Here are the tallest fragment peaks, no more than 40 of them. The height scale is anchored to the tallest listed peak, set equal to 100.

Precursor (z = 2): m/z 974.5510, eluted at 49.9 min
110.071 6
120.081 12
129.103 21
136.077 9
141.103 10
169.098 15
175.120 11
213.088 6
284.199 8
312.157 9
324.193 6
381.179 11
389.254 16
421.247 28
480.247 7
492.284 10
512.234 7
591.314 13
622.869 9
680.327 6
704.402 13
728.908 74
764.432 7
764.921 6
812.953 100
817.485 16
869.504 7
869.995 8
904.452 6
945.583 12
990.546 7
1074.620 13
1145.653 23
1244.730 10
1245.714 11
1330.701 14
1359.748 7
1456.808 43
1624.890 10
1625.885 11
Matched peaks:
141.10: PA-CO internal
169.10: PA internal
175.12: y1
213.09: PD internal
312.16: PDV internal
324.19: b3
381.18: PAPD internal
389.25: y3
421.25: b4
480.25: PAPDV internal
492.28: b5
591.31: y5
622.87: y11²⁺
704.40: y6
728.91: y13²⁺
764.43: y14²⁺
812.95: y15²⁺
817.49: y7
869.50: y16²⁺
945.58: y8
1074.62: y9
1145.65: y10
1244.73: y11
1359.75: y12
1456.81: y13
1624.89: y15
1625.89: y15 13C
Candidates:
1. (-17.03)-QVIPAPDVAEKLLSDTLR | 0.99
PTMs: cyclisation to pyroglutamate on the N-terminus; Monoisotopic mass: 1947.0677 Da; Precursor mass error: +10.1 ppm; Matched intensity: 80%; Bonds covered: 14 of 17; From protein: Lipoprotein, putative (DVU_0761, Q72E18)

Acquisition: The study's record names Nitratidesulfovibrio vulgaris str. Hildenborough and Methanococcus maripaludis S2. Recorded for this sample: material: whole cells; medium: CCMA medium, anaerobic, 37 °C; time: stationary phase. Protease for the digest: trypsin. The instrument in this experiment was Orbitrap Exploris 480; ions were fragmented by HCD.